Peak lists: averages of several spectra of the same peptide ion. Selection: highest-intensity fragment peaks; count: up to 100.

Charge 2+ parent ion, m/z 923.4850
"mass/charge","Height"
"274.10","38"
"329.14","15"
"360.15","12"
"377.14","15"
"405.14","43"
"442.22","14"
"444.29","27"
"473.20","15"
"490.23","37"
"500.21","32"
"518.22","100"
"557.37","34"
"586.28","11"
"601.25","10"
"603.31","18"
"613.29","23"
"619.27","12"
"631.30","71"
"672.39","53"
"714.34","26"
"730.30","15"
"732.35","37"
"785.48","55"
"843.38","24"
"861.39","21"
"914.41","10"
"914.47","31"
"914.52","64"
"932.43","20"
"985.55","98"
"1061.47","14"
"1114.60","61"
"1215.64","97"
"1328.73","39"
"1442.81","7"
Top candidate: SADMLLTEAELDLGLVR
Confidence: 99%
Modifications: none | Chemical formula: C79H136N20O28S | Calculated monoisotopic mass: 1844.9554 Da | Source protein: Fructokinase-2 (FRK2, Q6XZ78) | Location: 125-141 | Taxon: Zea mays | Order not fixed by the main ion series: S1-D3, G14-R17
Annotation:
m/z 274.10: b3
m/z 360.15: int. DML
m/z 377.14: a4
m/z 405.14: b4
m/z 444.29: y4
m/z 490.23: a5
m/z 500.21: b5-H2O
m/z 518.22: b5
m/z 557.37: y5
m/z 603.31: a6
m/z 613.29: b6-H2O
m/z 631.30: b6
m/z 672.39: y6
m/z 714.34: b7-H2O
m/z 732.35: b7
m/z 785.48: y7
m/z 843.38: b8-H2O
m/z 861.39: b8
m/z 914.41: b9-H2O
m/z 914.47: precursor-H2O 2+
m/z 914.52: y8
m/z 932.43: b9
m/z 985.55: y9
m/z 1061.47: b10
m/z 1114.60: y10
m/z 1215.64: y11
m/z 1328.73: y12

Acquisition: Source species: Zea mays. Precursors were fragmented using CID.